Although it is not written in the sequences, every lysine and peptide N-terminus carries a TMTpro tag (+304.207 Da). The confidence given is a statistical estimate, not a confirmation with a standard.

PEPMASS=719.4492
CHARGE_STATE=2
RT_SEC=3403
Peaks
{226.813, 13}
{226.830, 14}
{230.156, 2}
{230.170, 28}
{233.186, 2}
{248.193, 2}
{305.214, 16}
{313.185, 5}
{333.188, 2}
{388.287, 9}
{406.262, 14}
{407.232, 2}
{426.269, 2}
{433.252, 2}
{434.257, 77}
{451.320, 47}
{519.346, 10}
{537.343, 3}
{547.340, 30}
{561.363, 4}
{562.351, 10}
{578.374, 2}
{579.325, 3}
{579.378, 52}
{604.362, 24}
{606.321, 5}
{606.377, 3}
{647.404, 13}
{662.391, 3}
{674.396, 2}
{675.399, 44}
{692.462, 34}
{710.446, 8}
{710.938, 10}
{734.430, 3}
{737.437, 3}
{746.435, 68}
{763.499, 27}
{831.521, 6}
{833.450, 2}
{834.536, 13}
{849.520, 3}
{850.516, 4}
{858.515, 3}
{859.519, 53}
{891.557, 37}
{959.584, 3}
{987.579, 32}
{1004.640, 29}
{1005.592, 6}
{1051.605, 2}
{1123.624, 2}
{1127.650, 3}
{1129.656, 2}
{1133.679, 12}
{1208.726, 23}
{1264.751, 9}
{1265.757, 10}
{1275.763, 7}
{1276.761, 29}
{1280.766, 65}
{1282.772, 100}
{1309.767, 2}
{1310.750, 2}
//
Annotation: 451.320 [y1], 579.378 [y2], 692.462 [y3], 763.499 [y4], 834.536 [y5], 891.557 [y6], 1004.640 [y7], 434.257 [b1], 547.340 [b2], 604.362 [b3], 675.399 [b4], 746.435 [b5], 859.519 [b6], 987.579 [b7], 561.363 [y2-H2O], 562.351 [y2-NH3], 406.262 [a1], 519.346 [a2], 647.404 [a4], 831.521 [a6], 959.584 [a7], 710.446 [parent-H2O^2+], 710.938 [parent-NH3^2+], 313.185 [int(AIQ)], 305.214 [intact tag]
Match: EIGAAIQK [99%]
Modifications: only the fixed ones
Chemical formula: C52[13C]14H114N12[15N]4O18
Calculated monoisotopic mass: 1436.8848 Da
Precursor error: -0.7 ppm
Intensity explained: 63%
Cleavages seen: 7 of 7
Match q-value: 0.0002
Neutral mass: 1436.884 Da
Order not fixed by the main ion series: none

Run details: Protein cleavage by trypsin. Spectrometer: Orbitrap Fusion Lumos.